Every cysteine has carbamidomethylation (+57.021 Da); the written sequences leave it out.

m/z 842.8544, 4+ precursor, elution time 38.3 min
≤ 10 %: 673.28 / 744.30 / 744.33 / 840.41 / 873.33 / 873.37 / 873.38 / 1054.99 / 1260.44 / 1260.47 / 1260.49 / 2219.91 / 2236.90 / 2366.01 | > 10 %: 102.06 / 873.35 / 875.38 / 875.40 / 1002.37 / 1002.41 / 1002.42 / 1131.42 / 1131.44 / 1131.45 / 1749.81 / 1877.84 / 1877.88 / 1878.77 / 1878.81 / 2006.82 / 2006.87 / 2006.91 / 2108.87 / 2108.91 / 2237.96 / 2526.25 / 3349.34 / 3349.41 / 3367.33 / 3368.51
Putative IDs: {"EREEEAEEEETEEGEQEQSHNPFHFHR": 0.90}
PTMs: none; Molecular formula: C139H198N42O57; Theoretical neutral mass: 3367.3886 Da; Precursor mass error: -0.0 ppm; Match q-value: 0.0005; Neutral mass: 3367.388 Da; Order not shown by the fragments: E1-E5, T11-E12, G14-N21, P22-R27
What each peak is: 102.06 (a1) | 673.28 (b5) | 744.33 (b6) | 840.41 (y6) | 873.35 (b7) | 875.40 (y14++) | 1002.41 (b8) | 1131.44 (b9) | 1260.49 (b10) | 1749.81 (y14) | 1878.81 (y15) | 2108.91 (y17) | 2219.91 (y18-H2O) | 2237.96 (y18)

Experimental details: The material is from Gossypium hirsutum. The study developed an alkaline extraction with an acidified ethanol gossypol-removal step to make a cottonseed meal protein isolate fit for human food. Label-free shotgun proteomics compared the isolate before and after gossypol removal, with three biological replicates each. Digestibility fractions from an in vitro pepsin and trypsin/chymotrypsin assay were also profiled. The sample: material: cottonseed meal protein isolate; treatment: gossypol removal (phosphoric acid in ethanol). The digest was prepared with trypsin. The instrument was TripleTOF 6600.